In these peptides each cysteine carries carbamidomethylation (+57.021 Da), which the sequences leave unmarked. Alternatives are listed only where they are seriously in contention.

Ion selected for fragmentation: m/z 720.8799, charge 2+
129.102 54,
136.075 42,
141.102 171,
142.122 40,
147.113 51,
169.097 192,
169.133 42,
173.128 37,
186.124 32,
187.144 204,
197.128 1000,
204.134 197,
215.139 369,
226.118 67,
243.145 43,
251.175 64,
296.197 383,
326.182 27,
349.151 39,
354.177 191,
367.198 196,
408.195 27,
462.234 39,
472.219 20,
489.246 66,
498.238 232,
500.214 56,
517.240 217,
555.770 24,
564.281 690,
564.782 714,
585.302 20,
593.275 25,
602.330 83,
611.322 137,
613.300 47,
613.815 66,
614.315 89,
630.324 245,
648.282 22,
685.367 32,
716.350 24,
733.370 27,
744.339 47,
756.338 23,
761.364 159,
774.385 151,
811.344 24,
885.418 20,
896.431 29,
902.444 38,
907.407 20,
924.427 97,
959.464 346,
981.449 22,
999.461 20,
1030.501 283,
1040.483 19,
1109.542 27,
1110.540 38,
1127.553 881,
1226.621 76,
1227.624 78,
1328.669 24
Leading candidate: ITVPAGQYIMYGK
Reliability: secure
Mods: none | Formula: C67H105N15O18S | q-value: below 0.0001 | Observed mass: 1439.745 Da | Residues the ladder does not order: I1-T2
Marked peaks: 147.113 = y1; 204.134 = y2; 367.198 = y3; 498.238 = y4; 611.322 = y5; 774.385 = y6; 902.444 = y7; 959.464 = y8; 1030.501 = y9; 1127.553 = y10; 564.281 = y10²⁺; 1226.621 = y11; 613.815 = y11²⁺; 215.139 = b2; 129.102 = y1-H2O; 186.124 = y2-H2O; 885.418 = y7-NH3; 555.770 = y10-NH3²⁺; 197.128 = b2-H2O; 296.197 = b3-H2O; 187.144 = a2; 141.102 = int PA-CO; 169.097 = int PA; 226.118 = int PAG; 349.151 = int GQY; 354.177 = int PAGQ; 408.195 = int YIM; 462.234 = int GQYI; 517.240 = int PAGQY; 630.324 = int PAGQYI; 136.075 = imm(Y); 564.782 = y10²⁺ M+1; 614.315 = y11²⁺ M+1; 1227.624 = y11 M+1

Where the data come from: Organism(s): Prevotella intermedia ATCC 25611 = DSM 20706. Sample details: strain: ATCC 25611. Enzymatic digestion was performed using trypsin. Acquisition instrument: Orbitrap Fusion Lumos.